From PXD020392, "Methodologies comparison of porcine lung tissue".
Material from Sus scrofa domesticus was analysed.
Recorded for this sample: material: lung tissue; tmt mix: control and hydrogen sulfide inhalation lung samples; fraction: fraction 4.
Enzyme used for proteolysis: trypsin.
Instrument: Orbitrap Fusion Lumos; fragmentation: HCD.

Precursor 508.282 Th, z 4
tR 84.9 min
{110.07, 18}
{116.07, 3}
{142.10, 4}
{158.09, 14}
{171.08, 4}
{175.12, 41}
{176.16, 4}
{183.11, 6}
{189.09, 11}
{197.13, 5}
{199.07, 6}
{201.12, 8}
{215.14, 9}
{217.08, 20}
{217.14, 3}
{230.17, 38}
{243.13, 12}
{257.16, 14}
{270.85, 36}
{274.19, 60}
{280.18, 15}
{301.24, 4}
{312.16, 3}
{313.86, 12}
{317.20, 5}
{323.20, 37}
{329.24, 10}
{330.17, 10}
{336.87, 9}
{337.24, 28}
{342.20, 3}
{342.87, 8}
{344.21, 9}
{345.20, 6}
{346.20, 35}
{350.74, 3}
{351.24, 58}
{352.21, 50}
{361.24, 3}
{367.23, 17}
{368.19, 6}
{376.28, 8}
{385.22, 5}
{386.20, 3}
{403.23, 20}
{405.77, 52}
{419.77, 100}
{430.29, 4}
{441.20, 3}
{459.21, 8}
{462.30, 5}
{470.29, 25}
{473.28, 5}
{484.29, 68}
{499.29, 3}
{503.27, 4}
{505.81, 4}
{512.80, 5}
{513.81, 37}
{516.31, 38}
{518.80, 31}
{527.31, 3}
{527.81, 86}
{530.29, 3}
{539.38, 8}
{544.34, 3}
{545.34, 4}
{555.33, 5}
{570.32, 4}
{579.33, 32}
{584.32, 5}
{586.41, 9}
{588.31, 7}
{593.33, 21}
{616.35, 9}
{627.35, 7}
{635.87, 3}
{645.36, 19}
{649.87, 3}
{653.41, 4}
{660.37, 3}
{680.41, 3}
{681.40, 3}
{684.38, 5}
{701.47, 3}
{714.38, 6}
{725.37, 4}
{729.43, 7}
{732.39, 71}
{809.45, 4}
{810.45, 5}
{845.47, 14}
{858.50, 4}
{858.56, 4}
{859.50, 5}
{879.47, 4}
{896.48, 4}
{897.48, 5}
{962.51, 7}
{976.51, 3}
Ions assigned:
y(1) +R	175.12
y(2) +V	274.19
y(3) +E	403.23
y(4) +L	516.31
y(5) +E	645.36
y(6) +S	732.39
y(7) +I	845.47
y(8) +M	976.51
b(1) +[+229.1629]-N	344.21
b(2) +K[+229.1629]	701.47
b(2)²⁺	351.24
b(3)²⁺ +H	419.77
b(3)³⁺	280.18
b(4)²⁺ +E	484.29
b(4)³⁺	323.20
b(5)²⁺ +S	527.81
b(5)³⁺	352.21
b(6)²⁺ +M	593.33
b(7)²⁺ +I	649.87
y(1)-NH3	158.09
y(2)-NH3	257.16
y(3)-H2O	385.22
y(3)-NH3	386.20
y(4)-NH3	499.29
y(5)-H2O	627.35
y(6)-H2O	714.38
b(5)-H2O²⁺	518.80
b(6)-H2O²⁺	584.32
b(8)-H2O²⁺	684.38
int(IS-H2O)	183.11
int(ES-CO)	189.09
int(ES-H2O)	199.07
int(IS)	201.12
int(EL-CO)	215.14
int(ES)	217.08
int(EL)	243.13
int(ISE-H2O)	312.16
int(ISE)	330.17
int(LEV)	342.20
int(SELE)	459.21
immonium H	110.07
tag ion	230.17
Sequence: [+229.1629]-NK[+229.1629]HESMISELEVR (0.99)
Matched intensity: 65%
Cleavages seen: 12 of 12